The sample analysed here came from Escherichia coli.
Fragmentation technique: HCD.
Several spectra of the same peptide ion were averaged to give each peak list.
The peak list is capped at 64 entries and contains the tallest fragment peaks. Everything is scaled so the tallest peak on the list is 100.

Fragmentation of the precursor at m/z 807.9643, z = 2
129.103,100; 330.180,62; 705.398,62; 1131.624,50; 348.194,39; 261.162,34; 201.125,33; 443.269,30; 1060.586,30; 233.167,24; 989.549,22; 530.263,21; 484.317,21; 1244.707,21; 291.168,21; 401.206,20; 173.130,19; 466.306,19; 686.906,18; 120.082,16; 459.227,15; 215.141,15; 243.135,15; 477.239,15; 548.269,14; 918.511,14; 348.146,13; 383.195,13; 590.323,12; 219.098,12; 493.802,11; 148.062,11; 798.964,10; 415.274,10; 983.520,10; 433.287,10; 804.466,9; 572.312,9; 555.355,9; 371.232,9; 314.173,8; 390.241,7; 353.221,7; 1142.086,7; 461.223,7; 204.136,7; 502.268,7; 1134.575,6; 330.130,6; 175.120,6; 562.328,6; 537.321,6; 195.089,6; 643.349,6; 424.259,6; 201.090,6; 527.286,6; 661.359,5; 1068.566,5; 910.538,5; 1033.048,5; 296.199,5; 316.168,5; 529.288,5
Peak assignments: 204.136 y2, 291.168 y3, 390.241 y4, 705.398 y7, 804.466 y8, 918.511 y9, 989.549 y10, 1060.586 y11, 1131.624 y12, 1244.707 y13, 686.906 y14²⁺, 243.135 b2, 371.232 b3, 484.317 b4, 555.355 b5, 910.538 b9, 129.103 y1-H2O, 353.221 b3-H2O, 466.306 b4-H2O, 215.141 a2, 798.964 p-H2O²⁺, 316.168 int. PAF, 502.268 int. PAFVS, 120.082 immonium F
Suggested sequence: EIKIAAANVPAFVSGK, probability 99%
Elemental formula: C74H123N19O21
Calculated monoisotopic mass: 1613.9141 Da
Matched intensity: 48%
Source protein: DNA-binding protein HU-alpha (hupA, P0ACF0)
Residues: 68-83
Organism: Escherichia coli
Residues whose order the peaks leave open: E1-I2, P10-F12, G15-K16